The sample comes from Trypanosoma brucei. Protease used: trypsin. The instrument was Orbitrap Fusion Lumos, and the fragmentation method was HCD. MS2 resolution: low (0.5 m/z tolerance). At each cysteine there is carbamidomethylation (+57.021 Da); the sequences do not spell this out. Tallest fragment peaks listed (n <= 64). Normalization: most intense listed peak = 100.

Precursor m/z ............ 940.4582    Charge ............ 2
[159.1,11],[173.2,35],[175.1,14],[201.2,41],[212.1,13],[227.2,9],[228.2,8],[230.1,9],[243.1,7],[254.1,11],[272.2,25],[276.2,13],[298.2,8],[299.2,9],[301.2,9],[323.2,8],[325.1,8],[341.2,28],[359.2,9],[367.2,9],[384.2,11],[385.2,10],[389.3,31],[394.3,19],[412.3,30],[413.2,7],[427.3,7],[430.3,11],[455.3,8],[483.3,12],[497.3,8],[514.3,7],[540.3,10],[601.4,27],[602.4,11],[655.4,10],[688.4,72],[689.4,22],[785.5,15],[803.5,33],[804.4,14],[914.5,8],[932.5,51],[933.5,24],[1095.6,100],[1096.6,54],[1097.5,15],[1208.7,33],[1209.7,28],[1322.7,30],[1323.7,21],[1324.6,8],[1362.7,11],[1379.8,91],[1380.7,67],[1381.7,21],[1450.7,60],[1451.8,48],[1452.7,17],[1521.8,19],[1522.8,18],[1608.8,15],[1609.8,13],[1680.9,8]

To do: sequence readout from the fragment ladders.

The 2+ precursor at m/z 940.4582 corresponds to a neutral mass of 1878.902 Da.

y ladder from the C-terminus, baseline water + proton = 19.018:
y1 175.1: +156.1 = R
y2 276.2: +101.1 = T
y3 389.3: +113.1 = L/I
y5 601.4: +212.1 = a gap consistent with D + P, or L/I + V
y6 688.4: +87.0 = S
y7 803.5: +115.1 = D
y8 932.5: +129.0 = E
y9 1095.6: +163.1 = Y
y10 1208.7: +113.1 = L/I
y11 1322.7: +114.0 = N
y12 1379.8: +57.1 = G
y13 1450.7: +70.9 = A
y14 1521.8: +71.1 = A
y15 1608.8: +87.0 = S
Remaining mass between the last y ion and MH+: 271.1 = a gap consistent with D + R

b ladder as read from the N-terminus, with a proton (1.007) as the base:
b2 201.2: +200.2 = a gap consistent with A + E, or L/I + S, or T + V
b3 272.2: +71.0 = A
b4 359.2: +87.0 = S
b5 430.3: +71.1 = A
b? 785.5: +355.2 = residues left unassigned

Putting the steps together: <200.2>ASAAGNLYEDS<212.1>LTR. This is not a full sequence. L is written for L/I.

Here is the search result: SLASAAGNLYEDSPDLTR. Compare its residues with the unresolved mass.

Gap 200.2 -> SL (200.116)
Gap 212.1 -> PD (212.080)
Whole peptide: calculated 1878.896 Da, measured 1878.902.

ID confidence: 0.99
Fragment ions:
175.1	y1
276.2	y2
389.3	y3
601.4	y5
688.4	y6
803.5	y7
932.5	y8
1095.6	y9
1208.7	y10
1322.7	y11
1379.8	y12
1450.7	y13
1521.8	y14
1608.8	y15
201.2	b2
272.2	b3
359.2	b4
430.3	b5
785.5	b9
914.5	y8-H2O
1362.7	y12-NH3
254.1	b3-H2O
341.2	b4-H2O
412.3	b5-H2O
483.3	b6-H2O
540.3	b7-H2O
655.4	b8-NH3
173.2	a2
413.2	b5-H2O 13C
602.4	y5 13C
689.4	y6 13C
804.4	y7 13C
933.5	y8 13C
1096.6	y9 13C
1209.7	y10 13C
1323.7	y11 13C
1380.7	y12 13C
1451.8	y13 13C
1522.8	y14 13C
1609.8	y15 13C